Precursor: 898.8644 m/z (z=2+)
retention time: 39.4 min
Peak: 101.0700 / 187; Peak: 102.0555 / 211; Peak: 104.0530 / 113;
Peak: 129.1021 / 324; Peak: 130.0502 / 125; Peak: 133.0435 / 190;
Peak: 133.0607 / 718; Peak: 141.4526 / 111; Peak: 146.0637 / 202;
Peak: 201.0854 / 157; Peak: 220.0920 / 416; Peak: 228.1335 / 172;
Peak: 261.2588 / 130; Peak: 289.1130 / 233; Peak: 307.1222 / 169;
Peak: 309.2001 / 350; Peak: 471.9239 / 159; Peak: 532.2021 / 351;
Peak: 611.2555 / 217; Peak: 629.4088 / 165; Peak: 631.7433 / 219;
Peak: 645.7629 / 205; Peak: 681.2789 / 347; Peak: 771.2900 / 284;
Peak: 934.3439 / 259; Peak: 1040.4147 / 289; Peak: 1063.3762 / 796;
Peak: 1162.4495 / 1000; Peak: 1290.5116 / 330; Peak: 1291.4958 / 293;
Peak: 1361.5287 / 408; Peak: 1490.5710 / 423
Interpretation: AESHWC[Carbamidomethyl]YEVQAESSN
Reliability: confident, 99%
Mass error: +1.9 ppm
Explained intensity: 74%
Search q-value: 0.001
Protein: Carbonic anhydrase 4 (CA4, P22748)
Protein positions: 19-33
Protein's organism: Homo sapiens
Identified fragments: {"1162.4495": "b9", "1063.3762": "b8", "133.0607": "y1", "1490.5710": "b12", "220.0920": "y2", "1361.5287": "b11", "532.2021": "b8^2", "681.2789": "b11^2", "1290.5116": "b10", "771.2900": "b6", "934.3439": "b7", "289.1130": "y3-H2O", "611.2555": "b5", "102.0555": "immonium E", "645.7629": "b10^2", "133.0435": "immonium C(cam)", "101.0700": "immonium Q", "228.1335": "int VQ", "307.1222": "y3", "201.0854": "b2"}

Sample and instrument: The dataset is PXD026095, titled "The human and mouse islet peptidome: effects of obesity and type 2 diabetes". Species listed for the study: Homo sapiens and Mus musculus. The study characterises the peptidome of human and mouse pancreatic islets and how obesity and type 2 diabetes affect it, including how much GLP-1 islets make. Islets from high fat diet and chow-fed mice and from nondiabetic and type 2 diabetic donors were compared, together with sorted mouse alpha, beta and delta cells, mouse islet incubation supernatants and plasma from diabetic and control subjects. Peptides analyzed as is, no protease digest. Instrument | Q Exactive.